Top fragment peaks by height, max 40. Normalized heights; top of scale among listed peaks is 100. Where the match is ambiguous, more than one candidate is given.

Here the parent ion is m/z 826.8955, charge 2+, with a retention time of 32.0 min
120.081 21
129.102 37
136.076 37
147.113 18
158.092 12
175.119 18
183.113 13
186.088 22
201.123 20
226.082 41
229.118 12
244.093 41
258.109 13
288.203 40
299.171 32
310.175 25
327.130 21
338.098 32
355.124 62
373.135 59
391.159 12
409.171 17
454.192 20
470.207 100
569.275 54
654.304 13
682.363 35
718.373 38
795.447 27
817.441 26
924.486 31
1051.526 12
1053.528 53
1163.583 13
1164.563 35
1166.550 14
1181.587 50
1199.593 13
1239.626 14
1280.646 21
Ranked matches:
1. ENEVQEELLVC[Carbamidomethyl]YK - secure
PTMs: carbamidomethylation on C11; Elemental formula: C71H113N17O26S; Theoretical neutral mass: 1651.7763 Da; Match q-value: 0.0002; Observed mass: 1651.776 Da
What each peak is: 129.102 -> y1-H2O+, 136.076 -> immonium Y, 147.113 -> y1+, 201.123 -> EV-CO internal, 226.082 -> b2-H2O+, 229.118 -> EV internal, 244.093 -> b2+, 258.109 -> QE internal, 310.175 -> y2+, 355.124 -> b3-H2O+, 373.135 -> b3+, 454.192 -> b4-H2O+, 470.207 -> y3+, 569.275 -> y4+, 682.363 -> y5+, 795.447 -> y6+, 924.486 -> y7+, 1053.528 -> y8+, 1163.583 -> y9-H2O+, 1164.563 -> y9-NH3+, 1166.550 -> b10-NH3+, 1181.587 -> y9+, 1280.646 -> y10+

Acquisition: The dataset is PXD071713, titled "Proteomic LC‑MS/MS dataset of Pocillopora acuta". Sample: Pocillopora acuta. Pools of 10 larvae extracted with TFA and neutralised with Tris, reduced (TCEP), alkylated (chloroacetamide), trypsin-digested and C18-desalted. NanoLC on CSH C18 with a 45 min gradient, Q Exactive HF, positive ESI, Top20 DDA. Sample conditions: material: whole larvae (pool of 10); time: planula larva. The protein sample was treated with trypsin for digestion. Which instrument and fragmentation? Q Exactive HF and HCD.